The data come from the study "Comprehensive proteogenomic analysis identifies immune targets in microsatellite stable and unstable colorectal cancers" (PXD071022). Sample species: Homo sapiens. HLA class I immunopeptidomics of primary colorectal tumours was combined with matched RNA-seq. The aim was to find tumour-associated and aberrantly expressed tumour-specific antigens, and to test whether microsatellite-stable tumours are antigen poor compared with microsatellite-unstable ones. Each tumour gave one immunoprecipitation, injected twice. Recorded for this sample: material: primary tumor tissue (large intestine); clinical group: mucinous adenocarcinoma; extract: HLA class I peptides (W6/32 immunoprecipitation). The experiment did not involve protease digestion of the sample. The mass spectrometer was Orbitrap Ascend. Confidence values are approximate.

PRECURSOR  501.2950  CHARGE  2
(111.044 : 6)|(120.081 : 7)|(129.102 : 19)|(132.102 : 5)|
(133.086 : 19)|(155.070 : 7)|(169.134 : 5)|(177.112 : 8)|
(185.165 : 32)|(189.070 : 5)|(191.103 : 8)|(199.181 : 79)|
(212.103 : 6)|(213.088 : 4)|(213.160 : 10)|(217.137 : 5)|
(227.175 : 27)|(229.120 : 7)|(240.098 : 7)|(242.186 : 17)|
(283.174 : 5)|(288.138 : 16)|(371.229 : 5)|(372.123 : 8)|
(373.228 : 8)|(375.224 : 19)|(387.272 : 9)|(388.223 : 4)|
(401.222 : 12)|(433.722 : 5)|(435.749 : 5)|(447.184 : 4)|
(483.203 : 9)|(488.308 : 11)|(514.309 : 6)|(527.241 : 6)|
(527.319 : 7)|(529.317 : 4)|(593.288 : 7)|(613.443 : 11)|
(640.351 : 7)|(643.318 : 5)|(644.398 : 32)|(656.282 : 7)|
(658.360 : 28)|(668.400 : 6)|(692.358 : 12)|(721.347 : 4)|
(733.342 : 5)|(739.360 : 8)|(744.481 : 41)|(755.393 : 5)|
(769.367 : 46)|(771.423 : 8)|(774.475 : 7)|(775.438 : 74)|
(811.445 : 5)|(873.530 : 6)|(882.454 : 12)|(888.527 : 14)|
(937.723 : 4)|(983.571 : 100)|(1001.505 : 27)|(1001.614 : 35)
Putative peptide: QEMLLRVI (fairly confident, 90%)
Modified residues: none | Formula: C44H80N12O12S | Precursor error: +1.5 ppm | Bond coverage: 6 of 7 | Order taken from the database: none
Identified fragments: 132.10 [y1], 213.16 [y2-H2O], 240.10 [b2-H2O], 372.12 [b3-NH3], 387.27 [y3], 435.75 [b7^2], 613.44 [y5], 744.48 [y6], 771.42 [b6], 873.53 [y7]